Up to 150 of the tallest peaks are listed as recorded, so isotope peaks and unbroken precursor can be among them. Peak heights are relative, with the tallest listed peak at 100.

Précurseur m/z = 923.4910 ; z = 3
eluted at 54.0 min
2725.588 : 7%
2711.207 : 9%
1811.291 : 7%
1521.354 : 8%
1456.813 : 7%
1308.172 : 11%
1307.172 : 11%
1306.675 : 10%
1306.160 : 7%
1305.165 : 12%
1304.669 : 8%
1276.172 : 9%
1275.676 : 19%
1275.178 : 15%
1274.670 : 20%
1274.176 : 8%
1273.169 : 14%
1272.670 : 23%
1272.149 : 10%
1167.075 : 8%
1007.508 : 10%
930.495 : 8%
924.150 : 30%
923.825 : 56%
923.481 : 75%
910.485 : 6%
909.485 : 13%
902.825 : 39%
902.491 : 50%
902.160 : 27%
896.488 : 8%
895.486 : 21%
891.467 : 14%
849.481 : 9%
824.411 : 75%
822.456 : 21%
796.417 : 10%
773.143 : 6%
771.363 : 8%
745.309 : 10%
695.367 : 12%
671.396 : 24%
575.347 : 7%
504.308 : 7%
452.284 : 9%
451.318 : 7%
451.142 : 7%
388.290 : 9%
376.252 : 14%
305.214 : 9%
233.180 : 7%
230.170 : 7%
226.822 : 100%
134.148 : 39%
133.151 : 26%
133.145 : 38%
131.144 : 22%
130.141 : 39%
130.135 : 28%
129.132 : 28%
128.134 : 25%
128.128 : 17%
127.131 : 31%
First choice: [TMTpro]-AQAM[Oxidation]AYDQIDK[TMTpro]SP[Oxidation]EEK[TMTpro]
Estimated probability: 0.70
Could also be: none close
Matched peaks: 902.491 [precursor-CH4SO^3 M+1]; 130.141 [reporter ion]; 902.825 [precursor-CH4SO^3 M+2]; 134.148 [reporter ion]; 133.145 [reporter ion]; 127.131 [reporter ion]; 129.132 [reporter ion]; 130.135 [reporter ion]; 902.160 [precursor-CH4SO^3]; 133.151 [reporter ion]; 128.134 [reporter ion]; 671.396 [y(6)^2]; 131.144 [reporter ion]; 822.456 [y(4)]; 128.128 [reporter ion]; 376.252 [b(1)]; 891.467 [y(5)-H2O]; 909.485 [y(5)]; 1007.508 [b(7)-CH4SO]; 849.481 [y(9)^2]; 305.214 [tag ion]; 930.495 [b(11)^2]; 504.308 [b(2)]; 575.347 [b(3)]; 1456.813 [y(7)]; 451.318 [y(1)]; 910.485 [y(5) M+1]

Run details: The sample was digested using trypsin. Instrument = Orbitrap Fusion Lumos.